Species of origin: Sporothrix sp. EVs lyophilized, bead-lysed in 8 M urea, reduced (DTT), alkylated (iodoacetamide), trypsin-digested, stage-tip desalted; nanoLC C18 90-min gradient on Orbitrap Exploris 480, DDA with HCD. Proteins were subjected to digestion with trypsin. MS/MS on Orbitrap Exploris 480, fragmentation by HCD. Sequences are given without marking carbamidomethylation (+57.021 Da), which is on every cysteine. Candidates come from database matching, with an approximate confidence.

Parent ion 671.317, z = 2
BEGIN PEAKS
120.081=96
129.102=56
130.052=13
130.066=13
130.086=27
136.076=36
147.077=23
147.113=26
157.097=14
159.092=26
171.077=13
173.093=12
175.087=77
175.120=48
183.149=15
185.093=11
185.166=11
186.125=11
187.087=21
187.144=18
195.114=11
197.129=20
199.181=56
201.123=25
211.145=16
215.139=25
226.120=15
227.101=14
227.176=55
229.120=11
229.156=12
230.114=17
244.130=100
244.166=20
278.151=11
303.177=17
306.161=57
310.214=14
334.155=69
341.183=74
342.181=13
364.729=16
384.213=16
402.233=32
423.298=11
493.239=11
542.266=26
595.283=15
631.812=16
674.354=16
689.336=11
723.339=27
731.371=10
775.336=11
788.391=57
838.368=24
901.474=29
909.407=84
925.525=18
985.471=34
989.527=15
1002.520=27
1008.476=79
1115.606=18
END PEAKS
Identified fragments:
175.120 y1 +R
303.177 y3 +AG
595.283 y5 +YE
723.339 y6 +Q
838.368 y7 +D
909.407 y8 +A
1008.476 y9 +V
334.155 b2 +FW
306.161 a2
120.081 immonium F
136.076 immonium Y
159.092 immonium W
Leading candidate: FWVADQYEAGR - very high
Molecular formula: C62H84N16O18 | Monoisotopic mass: 1340.6149 Da | Bond coverage: 7 of 10 | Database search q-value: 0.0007 | Observed mass: 1340.619 Da